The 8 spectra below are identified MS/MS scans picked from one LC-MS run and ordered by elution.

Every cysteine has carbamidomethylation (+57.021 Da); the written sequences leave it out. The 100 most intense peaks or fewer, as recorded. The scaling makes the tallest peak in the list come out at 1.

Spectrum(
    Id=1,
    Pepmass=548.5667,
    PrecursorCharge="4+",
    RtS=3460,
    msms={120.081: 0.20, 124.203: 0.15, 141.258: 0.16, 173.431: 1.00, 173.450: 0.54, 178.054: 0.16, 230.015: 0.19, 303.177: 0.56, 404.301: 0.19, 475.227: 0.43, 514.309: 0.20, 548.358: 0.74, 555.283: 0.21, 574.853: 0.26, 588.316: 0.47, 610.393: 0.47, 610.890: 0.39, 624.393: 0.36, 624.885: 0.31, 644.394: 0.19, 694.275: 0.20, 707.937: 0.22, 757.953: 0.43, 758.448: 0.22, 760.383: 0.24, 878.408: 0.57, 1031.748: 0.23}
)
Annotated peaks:
303.177  y2 +QR
475.227  y4 +GD
588.316  y5 +I
760.383  y7 +TA
574.853  b10^2
624.393  b11^2 +V
757.953  b14-H2O^2
758.448  b14-H2O^2 M+1
Suggested sequence: SRRPLRPVSVVPSTAIGDQR
Conf.: very likely, 90%

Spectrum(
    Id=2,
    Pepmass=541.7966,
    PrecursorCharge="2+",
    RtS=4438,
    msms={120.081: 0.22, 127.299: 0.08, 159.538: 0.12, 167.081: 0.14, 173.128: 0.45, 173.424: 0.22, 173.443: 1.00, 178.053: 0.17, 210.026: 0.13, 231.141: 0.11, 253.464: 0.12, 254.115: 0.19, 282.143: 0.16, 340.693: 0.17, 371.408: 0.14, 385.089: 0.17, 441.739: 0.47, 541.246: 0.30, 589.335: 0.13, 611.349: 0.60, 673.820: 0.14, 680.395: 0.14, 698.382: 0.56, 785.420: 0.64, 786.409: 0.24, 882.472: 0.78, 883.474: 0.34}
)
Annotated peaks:
611.349  y5
698.382  y6 +S
785.420  y7 +S
882.472  y8 +P
441.739  y8^2
340.693  y6-H2O^2
173.128  a2
883.474  y8 M+1
Suggested sequence: SLPSSPELPR
Conf.: very likely, 90%

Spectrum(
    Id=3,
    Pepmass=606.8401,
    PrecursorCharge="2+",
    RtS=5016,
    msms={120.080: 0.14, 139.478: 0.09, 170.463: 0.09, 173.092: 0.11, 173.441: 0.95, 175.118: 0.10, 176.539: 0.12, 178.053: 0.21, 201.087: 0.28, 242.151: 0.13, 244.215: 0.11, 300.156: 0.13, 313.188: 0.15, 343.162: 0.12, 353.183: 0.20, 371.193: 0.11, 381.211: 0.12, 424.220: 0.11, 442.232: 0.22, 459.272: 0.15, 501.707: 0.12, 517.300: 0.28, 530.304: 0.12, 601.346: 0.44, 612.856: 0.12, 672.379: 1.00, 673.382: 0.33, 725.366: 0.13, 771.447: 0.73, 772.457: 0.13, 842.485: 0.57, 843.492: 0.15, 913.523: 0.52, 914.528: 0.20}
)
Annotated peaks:
175.118  y1 +R
459.272  y5
530.304  y6 +A
601.346  y7 +A
672.379  y8 +A
771.447  y9 +V
842.485  y10 +A
913.523  y11 +A
201.087  b2 +EA
300.156  b3 +V
371.193  b4 +A
442.232  b5 +A
353.183  b4-H2O
424.220  b5-H2O
173.092  a2
242.151  AVA internal
313.188  AVAA internal
673.382  y8 M+1
843.492  y10 M+1
914.528  y11 M+1
Suggested sequence: EAVAAVAAAAAAAR
Conf.: near certain, 99%

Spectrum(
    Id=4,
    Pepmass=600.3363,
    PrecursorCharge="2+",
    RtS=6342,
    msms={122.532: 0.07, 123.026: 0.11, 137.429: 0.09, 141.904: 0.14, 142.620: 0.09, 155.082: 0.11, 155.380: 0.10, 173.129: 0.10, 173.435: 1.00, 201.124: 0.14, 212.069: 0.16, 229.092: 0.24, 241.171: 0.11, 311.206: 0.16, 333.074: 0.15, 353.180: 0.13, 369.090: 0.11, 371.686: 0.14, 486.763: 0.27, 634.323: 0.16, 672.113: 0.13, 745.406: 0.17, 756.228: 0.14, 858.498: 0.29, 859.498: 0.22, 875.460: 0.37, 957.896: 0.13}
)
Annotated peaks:
745.406  y6
858.498  y7 +L
229.092  b2 +NN
212.069  b2-NH3
859.498  y7 M+1
Suggested sequence: NNLLDIQLEK
Conf.: very likely, 90%

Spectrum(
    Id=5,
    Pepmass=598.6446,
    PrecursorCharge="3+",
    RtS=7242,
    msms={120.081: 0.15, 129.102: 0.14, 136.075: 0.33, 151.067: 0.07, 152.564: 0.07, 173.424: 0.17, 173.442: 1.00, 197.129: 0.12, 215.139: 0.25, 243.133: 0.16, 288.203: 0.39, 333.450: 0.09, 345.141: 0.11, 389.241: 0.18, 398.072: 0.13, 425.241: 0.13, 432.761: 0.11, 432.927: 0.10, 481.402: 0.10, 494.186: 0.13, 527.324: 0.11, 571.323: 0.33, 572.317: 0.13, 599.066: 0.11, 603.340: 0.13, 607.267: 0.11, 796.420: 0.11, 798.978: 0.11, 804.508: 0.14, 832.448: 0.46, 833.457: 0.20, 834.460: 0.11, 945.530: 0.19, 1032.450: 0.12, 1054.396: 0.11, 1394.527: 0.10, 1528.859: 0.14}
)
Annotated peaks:
389.241  y3 +LEK
603.340  y5 +DV
832.448  y7 +TQ
945.530  y8 +L
243.133  b2 +EI
129.102  y1-H2O
425.241  b4-H2O
215.139  a2
345.141  TQD internal
136.075  immonium Y
833.457  y7 M+1
834.460  y7 M+2
Suggested sequence: EILSDQYLTQDVLEK
Conf.: very likely, 90%

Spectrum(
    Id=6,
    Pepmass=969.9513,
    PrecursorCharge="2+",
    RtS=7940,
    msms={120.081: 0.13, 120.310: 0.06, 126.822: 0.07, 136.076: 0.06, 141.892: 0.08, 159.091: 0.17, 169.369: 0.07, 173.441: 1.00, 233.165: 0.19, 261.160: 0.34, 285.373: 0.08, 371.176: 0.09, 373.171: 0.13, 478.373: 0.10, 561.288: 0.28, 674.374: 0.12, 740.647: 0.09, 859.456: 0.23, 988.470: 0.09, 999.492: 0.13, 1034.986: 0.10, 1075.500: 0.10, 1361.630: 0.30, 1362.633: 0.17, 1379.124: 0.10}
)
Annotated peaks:
561.288  y5
674.374  y6 +I
859.456  y8 +GQ
1361.630  y13
261.160  b2 +LF
373.171  y3-H2O
233.165  a2
120.081  immonium F
159.091  immonium W
1362.633  y13 M+1
Suggested sequence: LFMWGDNSEGQIGLEDK
Conf.: very likely, 90%

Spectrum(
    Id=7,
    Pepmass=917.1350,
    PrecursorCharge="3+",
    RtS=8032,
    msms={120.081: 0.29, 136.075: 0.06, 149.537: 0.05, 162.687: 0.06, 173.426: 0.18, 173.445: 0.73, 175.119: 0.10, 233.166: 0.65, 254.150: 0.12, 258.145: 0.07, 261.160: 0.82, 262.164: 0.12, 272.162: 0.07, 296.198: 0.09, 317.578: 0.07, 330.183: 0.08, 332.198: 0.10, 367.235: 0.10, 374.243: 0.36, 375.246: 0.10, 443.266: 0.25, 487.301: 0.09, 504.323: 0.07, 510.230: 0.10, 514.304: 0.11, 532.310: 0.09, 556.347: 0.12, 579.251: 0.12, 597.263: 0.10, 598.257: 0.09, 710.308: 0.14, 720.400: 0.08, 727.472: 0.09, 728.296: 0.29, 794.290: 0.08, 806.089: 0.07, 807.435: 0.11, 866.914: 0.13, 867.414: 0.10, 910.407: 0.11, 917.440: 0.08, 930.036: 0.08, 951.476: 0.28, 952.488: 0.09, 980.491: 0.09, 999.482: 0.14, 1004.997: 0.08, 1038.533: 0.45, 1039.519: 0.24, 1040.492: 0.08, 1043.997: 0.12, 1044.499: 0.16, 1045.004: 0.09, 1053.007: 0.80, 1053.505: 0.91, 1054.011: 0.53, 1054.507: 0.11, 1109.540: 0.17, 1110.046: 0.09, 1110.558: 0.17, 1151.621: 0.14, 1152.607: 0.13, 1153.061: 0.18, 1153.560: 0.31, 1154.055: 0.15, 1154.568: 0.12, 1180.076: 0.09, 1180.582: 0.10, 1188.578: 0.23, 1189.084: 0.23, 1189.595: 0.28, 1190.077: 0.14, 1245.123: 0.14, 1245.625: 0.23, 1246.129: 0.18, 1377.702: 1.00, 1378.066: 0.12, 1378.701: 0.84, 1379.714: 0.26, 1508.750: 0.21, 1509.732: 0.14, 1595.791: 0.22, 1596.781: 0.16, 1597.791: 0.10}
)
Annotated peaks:
175.119  y1 +R
720.400  y6
807.435  y7 +S
951.476  y9 +GS
1038.533  y10 +S
1151.621  y11 +L
1377.702  y13 +PE
1508.750  y14 +M
1595.791  y15 +S
866.914  y16^2 +H
1053.007  y20^2
1109.540  y21^2 +L
1153.061  y22^2 +S
1188.578  y23^2 +A
1245.123  y24^2 +L
261.160  b2 +LF
374.243  b3 +L
532.310  b5 +AS
1043.997  y20-H2O^2
1044.499  y20-NH3^2
1180.076  y23-NH3^2
514.304  b5-H2O
233.166  a2
254.150  LAS-H2O internal
258.145  LSG internal
272.162  LAS internal
332.198  FLA internal
510.230  PSSTH internal
597.263  PSSTHS internal
120.081  immonium F
262.164  b2 M+1
375.246  b3 M+1
867.414  y16^2 M+1
952.488  y9 M+1
1045.004  y20-NH3^2 M+1
1053.505  y20^2 M+1
1054.011  y20^2 M+2
1054.507  y20^2 M+3
1110.046  y21^2 M+1
1153.560  y22^2 M+1
1154.055  y22^2 M+2
1180.582  y23-NH3^2 M+1
1189.084  y23^2 M+1
1189.595  y23^2 M+2
1245.625  y24^2 M+1
1246.129  y24^2 M+2
1378.701  y13 M+1
1379.714  y13 M+2
Suggested sequence: LFLASLPSSTHSMPELSGSSFGEVLR
Conf.: near certain, 99%

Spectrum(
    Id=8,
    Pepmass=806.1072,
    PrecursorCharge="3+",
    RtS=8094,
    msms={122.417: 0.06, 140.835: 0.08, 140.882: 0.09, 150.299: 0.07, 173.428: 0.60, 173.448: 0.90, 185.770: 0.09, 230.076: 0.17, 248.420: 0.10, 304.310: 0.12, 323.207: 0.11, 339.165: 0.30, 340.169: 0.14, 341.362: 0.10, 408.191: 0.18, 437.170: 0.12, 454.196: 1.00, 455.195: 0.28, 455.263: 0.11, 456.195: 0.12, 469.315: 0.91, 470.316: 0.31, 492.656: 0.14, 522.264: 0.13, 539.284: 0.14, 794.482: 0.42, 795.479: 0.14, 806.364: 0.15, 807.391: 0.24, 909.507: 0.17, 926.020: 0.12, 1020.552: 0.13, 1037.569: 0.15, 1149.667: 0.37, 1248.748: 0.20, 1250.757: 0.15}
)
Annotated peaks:
469.315  y4
794.482  y7 +PVE
1149.667  y10 +IQN
1248.748  y11 +V
339.165  b3 +(pyro)-QLN
454.196  b4 +D
437.170  b4-NH3
323.207  PPK internal
455.263  VIQN internal
340.169  b3 M+1
455.195  b4 M+1
456.195  b4 M+2
470.316  y4 M+1
795.479  y7 M+1
Suggested sequence: (pyro)-QLNDILTNSSVVIQNPVEPPKK
Conf.: very likely, 90%

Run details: The specimen is from Mus musculus. Peptides were produced with trypsin as the protease. Dissociation method: HCD.